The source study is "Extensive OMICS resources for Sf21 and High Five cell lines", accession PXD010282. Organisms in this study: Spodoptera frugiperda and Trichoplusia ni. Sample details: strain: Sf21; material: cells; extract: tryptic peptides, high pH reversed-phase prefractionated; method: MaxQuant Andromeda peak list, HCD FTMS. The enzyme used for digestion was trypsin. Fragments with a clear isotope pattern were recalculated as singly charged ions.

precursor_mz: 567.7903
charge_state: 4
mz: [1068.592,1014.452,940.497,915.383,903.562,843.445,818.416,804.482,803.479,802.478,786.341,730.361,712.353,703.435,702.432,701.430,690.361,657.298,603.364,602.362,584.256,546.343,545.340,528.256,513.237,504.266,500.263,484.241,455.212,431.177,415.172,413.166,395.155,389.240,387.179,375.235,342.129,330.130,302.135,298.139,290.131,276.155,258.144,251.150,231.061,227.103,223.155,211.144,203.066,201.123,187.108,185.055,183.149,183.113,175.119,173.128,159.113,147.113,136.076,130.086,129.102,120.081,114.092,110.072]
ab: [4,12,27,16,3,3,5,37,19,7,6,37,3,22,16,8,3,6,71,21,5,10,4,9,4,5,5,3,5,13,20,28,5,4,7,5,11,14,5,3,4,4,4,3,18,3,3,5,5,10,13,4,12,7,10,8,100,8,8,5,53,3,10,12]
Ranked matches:
1. SVGGYHIEEEVKPLPEDLEK	99%
Modified residues: none; Formula: C101H158N24O35; Theoretical neutral mass: 2267.1321 Da; Explained intensity: 42%; Cleavages seen: 10 of 19; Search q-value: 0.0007; Organism: Spodoptera frugiperda; Residues whose order the peaks leave open: S1-V2, G3-V11
Assigned peaks: 110.072 (imm. H), 129.102 (y1-H2O), 130.086 (y1-NH3), 136.076 (imm. Y), 147.113 (y1), 159.113 (a2), 187.108 (b2), 258.144 (y2-H2O), 276.155 (y2), 342.129 (internal-PED), 389.240 (y3), 415.172 (internal-GGYH), 455.212 (internal-LPED), 504.266 (y4), 584.256 (internal-PEDLE), 712.353 (y6-H2O), 730.361 (y6), 818.416 (b15²⁺), 843.445 (y7), 940.497 (y8), 1068.592 (y9)